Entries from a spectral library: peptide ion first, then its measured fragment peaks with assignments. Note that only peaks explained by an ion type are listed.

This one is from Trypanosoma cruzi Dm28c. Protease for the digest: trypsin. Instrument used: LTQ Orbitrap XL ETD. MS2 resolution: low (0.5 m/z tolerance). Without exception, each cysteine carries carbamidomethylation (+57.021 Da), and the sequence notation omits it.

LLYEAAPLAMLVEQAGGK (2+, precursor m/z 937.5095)
mz 443.3 abund 3 [y5-NH3]
mz 460.2 abund 4 [y5]
mz 562.4 abund 3 [a5]
mz 589.3 abund 7 [y6]
mz 590.3 abund 4 [b5]
mz 633.4 abund 5 [a6]
mz 661.4 abund 16 [b6]
mz 662.5 abund 5 [b6 13C]
mz 688.4 abund 9 [y7]
mz 689.4 abund 4 [y7 13C]
mz 801.5 abund 13 [y8]
mz 802.5 abund 4 [y8 13C]
mz 824.6 abund 4 [y16++]
mz 871.5 abund 6 [b8]
mz 872.6 abund 3 [b8 13C]
mz 1003.6 abund 9 [y10]
mz 1116.6 abund 3 [y11]
mz 1186.8 abund 4 [b11]
mz 1196.7 abund 3 [y12-NH3]
mz 1213.6 abund 100 [y12]
mz 1214.6 abund 57 [y12 13C]
mz 1284.7 abund 12 [y13]
mz 1285.8 abund 14 [b12]
mz 1286.7 abund 7 [b12 13C]
mz 1355.7 abund 6 [y14]
mz 1356.8 abund 4 [y14 13C]
Match confidence: 0.99